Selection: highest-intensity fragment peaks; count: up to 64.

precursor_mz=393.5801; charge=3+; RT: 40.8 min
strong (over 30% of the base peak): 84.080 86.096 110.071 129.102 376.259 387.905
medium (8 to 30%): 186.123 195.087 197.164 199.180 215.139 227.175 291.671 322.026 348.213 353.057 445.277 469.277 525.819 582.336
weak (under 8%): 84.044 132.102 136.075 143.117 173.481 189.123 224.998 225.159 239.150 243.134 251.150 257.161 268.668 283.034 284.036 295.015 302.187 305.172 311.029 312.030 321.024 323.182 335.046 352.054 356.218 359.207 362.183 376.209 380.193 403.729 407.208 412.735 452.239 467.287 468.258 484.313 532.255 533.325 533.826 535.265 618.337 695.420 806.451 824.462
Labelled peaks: 132.102 (y1), 189.123 (y2), 445.277 (y5), 582.336 (y6), 291.671 (y6++), 695.420 (y7), 348.213 (y7++), 824.462 (y8), 412.735 (y8++), 469.277 (y9++), 525.819 (y10++), 484.313 (b4), 806.451 (y8-H2O), 403.729 (y8-H2O++), 225.159 (b2-NH3), 467.287 (b4-NH3), 387.905 (p-NH3+++), 186.123 (int GK), 195.087 (int HG), 199.180 (int LI-CO), 215.139 (int IE-CO), 227.175 (int LI), 243.134 (int IE), 251.150 (int IH), 257.161 (int GKA), 323.182 (int HGK), 356.218 (int LIE), 362.183 (int EIH-H2O), 380.193 (int EIH), 84.044 (immonium E-H2O), 84.080 (immonium K-NH3), 86.096 (immonium L/I), 110.071 (immonium H)
Best match: KLIEIHGKAGL
ID confidence: 99%
Elemental formula: C54H95N15O14
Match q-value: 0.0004
Order not fixed by the main ion series: G7-A9

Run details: In terms of species, the sample is from Homo sapiens. Conditions of this sample: run type: fraction series; strain: SK-N-MC expressing HLA-A*02:01; material: cells; health: Ewing sarcoma; treatment: interferon gamma; dose: 100 IU/mL; time: 24 h; extract: HLA class I peptides (bb7.2 immunoprecipitation); fraction: 8. A protease was not used on the sample before the peptides were measured. The peptide ions were fragmented by HCD; the mass spectrometer was Orbitrap Fusion.